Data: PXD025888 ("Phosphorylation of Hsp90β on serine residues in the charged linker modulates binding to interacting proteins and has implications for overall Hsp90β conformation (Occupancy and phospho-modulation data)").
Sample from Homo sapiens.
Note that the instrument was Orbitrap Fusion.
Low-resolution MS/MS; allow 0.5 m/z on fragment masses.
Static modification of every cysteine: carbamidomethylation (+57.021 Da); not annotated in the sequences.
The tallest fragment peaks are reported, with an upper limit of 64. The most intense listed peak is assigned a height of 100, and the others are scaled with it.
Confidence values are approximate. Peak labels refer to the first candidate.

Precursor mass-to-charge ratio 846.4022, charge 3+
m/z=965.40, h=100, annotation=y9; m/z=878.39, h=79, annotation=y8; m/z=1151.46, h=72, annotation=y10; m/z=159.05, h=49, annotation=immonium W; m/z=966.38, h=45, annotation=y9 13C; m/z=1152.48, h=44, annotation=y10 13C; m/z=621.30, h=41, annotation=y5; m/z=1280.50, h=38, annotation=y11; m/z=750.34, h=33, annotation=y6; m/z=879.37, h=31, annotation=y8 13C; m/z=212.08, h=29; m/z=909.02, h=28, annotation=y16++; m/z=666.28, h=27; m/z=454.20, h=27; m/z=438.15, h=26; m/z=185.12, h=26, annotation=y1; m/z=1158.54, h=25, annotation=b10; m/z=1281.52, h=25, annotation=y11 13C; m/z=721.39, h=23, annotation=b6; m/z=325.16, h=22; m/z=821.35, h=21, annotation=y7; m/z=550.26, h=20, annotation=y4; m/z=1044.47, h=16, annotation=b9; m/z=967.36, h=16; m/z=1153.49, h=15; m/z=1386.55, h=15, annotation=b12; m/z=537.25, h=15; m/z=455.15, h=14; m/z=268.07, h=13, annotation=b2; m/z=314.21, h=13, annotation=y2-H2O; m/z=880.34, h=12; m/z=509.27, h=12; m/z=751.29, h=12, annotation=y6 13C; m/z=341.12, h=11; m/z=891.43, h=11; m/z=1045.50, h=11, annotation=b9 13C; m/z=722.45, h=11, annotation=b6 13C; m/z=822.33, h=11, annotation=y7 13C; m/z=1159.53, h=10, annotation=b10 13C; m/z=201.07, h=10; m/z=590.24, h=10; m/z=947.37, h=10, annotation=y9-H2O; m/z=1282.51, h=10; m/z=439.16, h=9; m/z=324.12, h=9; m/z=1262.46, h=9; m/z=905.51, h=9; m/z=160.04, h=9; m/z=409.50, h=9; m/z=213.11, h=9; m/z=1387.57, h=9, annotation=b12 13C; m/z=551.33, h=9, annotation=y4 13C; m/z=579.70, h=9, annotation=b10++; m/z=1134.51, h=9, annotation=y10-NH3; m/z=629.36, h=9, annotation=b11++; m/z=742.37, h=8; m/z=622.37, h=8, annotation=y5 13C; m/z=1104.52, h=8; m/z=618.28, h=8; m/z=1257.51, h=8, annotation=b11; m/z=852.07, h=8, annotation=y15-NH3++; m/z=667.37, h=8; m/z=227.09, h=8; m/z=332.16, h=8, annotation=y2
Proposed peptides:
  MK[Label:13C(6)15N(2)]PNIEPPENVEWSGAEASMFR[Label:13C(6)15N(4)] (confidence 99%)
PTMs: a heavy SILAC label on K2 and a heavy SILAC label on R22; Elemental formula: C98[13C]12H167N23[15N]6O35S2; Intensity explained: 71%